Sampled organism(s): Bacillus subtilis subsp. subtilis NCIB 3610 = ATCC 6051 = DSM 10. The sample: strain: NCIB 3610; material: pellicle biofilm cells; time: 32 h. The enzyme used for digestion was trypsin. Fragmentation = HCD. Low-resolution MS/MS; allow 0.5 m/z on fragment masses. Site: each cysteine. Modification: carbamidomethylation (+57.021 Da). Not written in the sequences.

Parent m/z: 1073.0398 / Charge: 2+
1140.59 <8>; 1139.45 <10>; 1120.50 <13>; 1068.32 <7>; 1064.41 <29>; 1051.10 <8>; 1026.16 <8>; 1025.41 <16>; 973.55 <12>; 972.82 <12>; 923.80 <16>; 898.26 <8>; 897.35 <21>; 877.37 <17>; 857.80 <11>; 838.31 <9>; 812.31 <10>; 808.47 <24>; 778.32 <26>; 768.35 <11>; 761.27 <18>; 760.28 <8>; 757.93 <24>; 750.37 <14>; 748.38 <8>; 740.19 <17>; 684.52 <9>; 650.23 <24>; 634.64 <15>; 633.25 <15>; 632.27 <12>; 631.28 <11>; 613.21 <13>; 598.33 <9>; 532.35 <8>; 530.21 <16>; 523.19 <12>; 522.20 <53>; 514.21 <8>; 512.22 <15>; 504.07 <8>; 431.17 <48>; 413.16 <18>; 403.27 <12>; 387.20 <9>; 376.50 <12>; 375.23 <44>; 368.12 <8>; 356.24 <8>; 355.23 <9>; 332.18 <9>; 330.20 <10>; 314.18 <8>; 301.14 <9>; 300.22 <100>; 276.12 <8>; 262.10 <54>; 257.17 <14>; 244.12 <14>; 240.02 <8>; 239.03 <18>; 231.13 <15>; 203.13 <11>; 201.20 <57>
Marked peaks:
y2: 262.10
y3: 375.23
y4: 522.20
y5: 650.23
y6: 778.32
y7: 877.37
y9: 1120.50
y12²⁺: 757.93
y13²⁺: 808.47
y14²⁺: 857.80
b2: 201.20
b3: 300.22
b4: 431.17
b5: 530.21
b6: 631.28
b7: 768.35
b8: 897.35
b9: 1025.41
b10: 1139.45
b13²⁺: 748.38
y5-H2O: 632.27
y5-NH3: 633.25
y6-H2O: 760.28
y6-NH3: 761.27
b4-H2O: 413.16
b5-H2O: 512.22
b6-H2O: 613.21
b7-H2O: 750.37
y4 iso1: 523.19
b8 iso1: 898.26
b10 iso1: 1140.59
Call: TVVMVTHEQNEVQQFLDK
Estimated confidence: 0.99
Other contenders: none
Elemental formula: C93H149N25O31S
Theoretical neutral mass: 2144.0572 Da
Error: +3.7 ppm
Intensity explained: 66%
Bond coverage: 15 of 17
Organism: Bacillus subtilis
Observed mass: 2144.065 Da
Residues whose order the peaks leave open: T1-V2, D17-K18